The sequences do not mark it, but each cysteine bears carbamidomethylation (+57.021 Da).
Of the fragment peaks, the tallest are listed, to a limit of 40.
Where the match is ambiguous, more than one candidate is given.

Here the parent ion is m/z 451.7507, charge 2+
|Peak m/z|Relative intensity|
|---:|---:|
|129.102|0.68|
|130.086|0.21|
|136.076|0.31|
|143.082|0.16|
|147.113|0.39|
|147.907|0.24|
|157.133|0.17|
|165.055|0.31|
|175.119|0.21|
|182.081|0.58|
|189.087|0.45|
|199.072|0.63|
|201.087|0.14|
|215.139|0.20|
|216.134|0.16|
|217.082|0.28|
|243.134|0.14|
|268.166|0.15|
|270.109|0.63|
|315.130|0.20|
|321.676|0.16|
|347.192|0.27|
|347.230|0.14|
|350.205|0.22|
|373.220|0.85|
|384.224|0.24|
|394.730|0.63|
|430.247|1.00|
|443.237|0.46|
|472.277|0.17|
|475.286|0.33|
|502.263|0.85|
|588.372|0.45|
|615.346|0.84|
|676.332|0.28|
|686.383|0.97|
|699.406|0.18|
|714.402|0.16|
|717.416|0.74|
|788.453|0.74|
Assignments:
y1 147.113
y3 347.192
y4 475.286
y5 588.372
y6 717.416
y7 788.453
y7++ 394.730
b3 315.130
y1-H2O 129.102
y1-NH3 130.086
y6-H2O 699.406
y6-H2O++ 350.205
precursor-NH3++ 443.237
Best match: [Carbamyl]-AAELKAEK, probability 85%
Modifications: carbamylation on the N-terminus
Calculated mass: 901.4869 Da
Error: -0.1 ppm
Share of listed intensity explained: 34%
Backbone bonds with an ion: 6 of 7
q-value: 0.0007
Source protein: ATP-dependent Clp protease, ATP-binding subunit ClpC (clpA, A0A916KN40)
Residues: 439-446
Precursor neutral mass: 901.487 Da

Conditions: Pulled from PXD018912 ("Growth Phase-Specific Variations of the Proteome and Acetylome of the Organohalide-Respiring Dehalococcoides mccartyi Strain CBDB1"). Sample organism: Dehalococcoides mccartyi CBDB1. Sample conditions: strain: CBDB1; material: cells; medium: carbonate-buffered synthetic medium with acetate, hydrogen and 1,2,3-trichlorobenzene. The proteins underwent trypsin digestion.